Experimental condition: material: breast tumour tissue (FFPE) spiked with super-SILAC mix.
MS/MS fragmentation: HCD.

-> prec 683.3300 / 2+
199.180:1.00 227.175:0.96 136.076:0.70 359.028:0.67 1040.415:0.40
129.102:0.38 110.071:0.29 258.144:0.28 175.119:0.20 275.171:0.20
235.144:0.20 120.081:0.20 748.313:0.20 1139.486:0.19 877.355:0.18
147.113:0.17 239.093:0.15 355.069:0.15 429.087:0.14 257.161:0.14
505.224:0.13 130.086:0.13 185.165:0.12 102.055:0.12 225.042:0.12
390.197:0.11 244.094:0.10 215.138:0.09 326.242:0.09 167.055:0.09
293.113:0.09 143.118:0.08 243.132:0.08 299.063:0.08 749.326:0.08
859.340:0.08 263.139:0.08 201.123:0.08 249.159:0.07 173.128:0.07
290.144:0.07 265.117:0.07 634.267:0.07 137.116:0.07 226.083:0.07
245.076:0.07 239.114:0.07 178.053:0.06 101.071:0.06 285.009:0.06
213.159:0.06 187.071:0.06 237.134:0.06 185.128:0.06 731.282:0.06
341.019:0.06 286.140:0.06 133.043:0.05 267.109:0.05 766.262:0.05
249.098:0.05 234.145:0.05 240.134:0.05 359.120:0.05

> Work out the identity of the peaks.
147.113 y1 +K, 275.171 y2 +Q, 390.197 y3 +D, 505.224 y4 +D, 634.267 y5 +E, 748.313 y6 +N, 877.355 y7 +E, 1040.415 y8 +Y, 1139.486 y9 +V, 227.175 b2 +LL, 326.242 b3 +V, 129.102 y1-H2O, 130.086 y1-NH3, 257.161 y2-H2O, 258.144 y2-NH3, 731.282 y6-NH3, 859.340 y7-H2O, 199.180 a2, 185.165 int(LV-CO), 213.159 int(LV), 226.083 int(EN-H2O), 235.144 int(VY-CO), 244.094 int(EN), 245.076 int(ED), 263.139 int(VY), 265.117 int(YE-CO), 293.113 int(YE), 359.120 int(NED), 101.071 imm(Q), 102.055 imm(E), 136.076 imm(Y)

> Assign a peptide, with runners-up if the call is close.
LLVYENEDDQK (prob. 99%)

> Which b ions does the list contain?
b2 and b3.

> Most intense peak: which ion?
The annotation at m/z 199.180 is a2, which stands for the first 2 residues (LL), charge 1+, minus CO.